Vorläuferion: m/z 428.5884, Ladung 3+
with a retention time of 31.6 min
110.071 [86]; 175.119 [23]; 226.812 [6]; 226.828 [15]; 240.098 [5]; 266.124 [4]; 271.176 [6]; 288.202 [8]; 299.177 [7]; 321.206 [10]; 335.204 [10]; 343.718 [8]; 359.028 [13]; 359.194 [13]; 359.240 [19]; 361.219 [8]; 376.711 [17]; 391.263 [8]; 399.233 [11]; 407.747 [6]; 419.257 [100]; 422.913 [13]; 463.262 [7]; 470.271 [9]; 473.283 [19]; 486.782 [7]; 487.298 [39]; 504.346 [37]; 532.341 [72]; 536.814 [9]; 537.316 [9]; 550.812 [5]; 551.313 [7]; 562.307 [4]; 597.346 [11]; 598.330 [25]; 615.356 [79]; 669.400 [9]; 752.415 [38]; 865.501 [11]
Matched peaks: 419.26 (b1); 110.07 (H immonium); 615.36 (y5); 532.34 (b2); 487.30 (y4); 752.42 (y6); 504.35 (a2); 598.33 (y5-NH3); 175.12 (y1); 359.24 (y3); 376.71 (y6++); 422.91 (parent-NH3+++); 399.23 (b4++); 865.50 (y7); 335.20 (b3++); 669.40 (b3); 470.27 (y4-NH3); 288.20 (y2); 391.26 (a1); 463.26 (b5++); 271.18 (y2-NH3); 266.12 (HQ internal)
Candidate: [TMTpro]-NIHQQALR, 99%
Mods: a TMTpro tag on the N-terminus
Chemical formula: C49[13C]7H95N17[15N]2O15
Monoisotopic mass: 1282.7431 Da
Matched intensity: 80%
Measured neutral mass: 1282.743 Da
Residues whose order the peaks leave open: none

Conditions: Digest: trypsin. Measurements were performed with Orbitrap Fusion Lumos as the instrument.